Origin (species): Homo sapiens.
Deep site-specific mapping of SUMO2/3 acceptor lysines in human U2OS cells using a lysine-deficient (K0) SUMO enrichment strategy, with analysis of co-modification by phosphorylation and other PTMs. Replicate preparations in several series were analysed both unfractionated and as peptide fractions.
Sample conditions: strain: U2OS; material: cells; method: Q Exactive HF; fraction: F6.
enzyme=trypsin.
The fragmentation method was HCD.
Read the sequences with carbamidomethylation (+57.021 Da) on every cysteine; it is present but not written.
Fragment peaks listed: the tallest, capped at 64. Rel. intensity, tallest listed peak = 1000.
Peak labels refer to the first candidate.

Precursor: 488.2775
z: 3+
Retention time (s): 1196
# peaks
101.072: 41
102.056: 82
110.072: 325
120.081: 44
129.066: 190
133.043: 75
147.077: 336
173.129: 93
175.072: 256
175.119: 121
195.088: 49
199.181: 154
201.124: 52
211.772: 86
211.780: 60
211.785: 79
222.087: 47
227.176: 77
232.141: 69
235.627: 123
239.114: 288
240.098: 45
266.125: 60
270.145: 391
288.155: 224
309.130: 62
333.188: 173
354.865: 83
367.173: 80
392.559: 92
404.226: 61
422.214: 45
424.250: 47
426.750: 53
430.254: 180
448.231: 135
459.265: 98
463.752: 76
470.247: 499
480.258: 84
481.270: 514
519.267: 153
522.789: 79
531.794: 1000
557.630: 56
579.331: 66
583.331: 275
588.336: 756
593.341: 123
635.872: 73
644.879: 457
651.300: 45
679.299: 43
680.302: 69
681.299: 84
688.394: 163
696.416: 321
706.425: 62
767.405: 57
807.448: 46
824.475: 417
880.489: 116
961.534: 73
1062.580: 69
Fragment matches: imm(Q) at 101.072; imm(H) at 110.072; a2 at 147.077; SL-CO internal at 173.129; b2 at 175.072; y1 at 175.119; LI-CO internal at 199.181; SL internal at 201.124; LI internal at 227.176; y2 at 232.141; y4++ at 235.627; TH internal at 239.114; HQ internal at 266.125; b3-H2O at 270.145; b3 at 288.155; y3 at 333.188; THQ internal at 367.173; y10+++ at 392.559; y7-NH3++ at 404.226; y11+++ at 430.254; y12+++ at 459.265; y4 at 470.247; ITHQ internal at 480.258; y8++ at 481.270; y9-H2O++ at 522.789; y9++ at 531.794; y10-H2O++ at 579.331; y5 at 583.331; y10++ at 588.336; y11-H2O++ at 635.872; y11++ at 644.879; y12++ at 688.394; y6 at 696.416; b7 at 767.405; y7-NH3 at 807.448; y7 at 824.475; b8 at 880.489; y8 at 961.534; y9 at 1062.580
Matches:
- SSLITHQLIHTGR [99%]
PTMs: none | Monoisotopic mass: 1461.8052 Da | Matched intensity: 82% | Bond coverage: 12 of 12 | Organism: Homo sapiens | Observed mass: 1461.811 Da | Order not shown by the fragments: none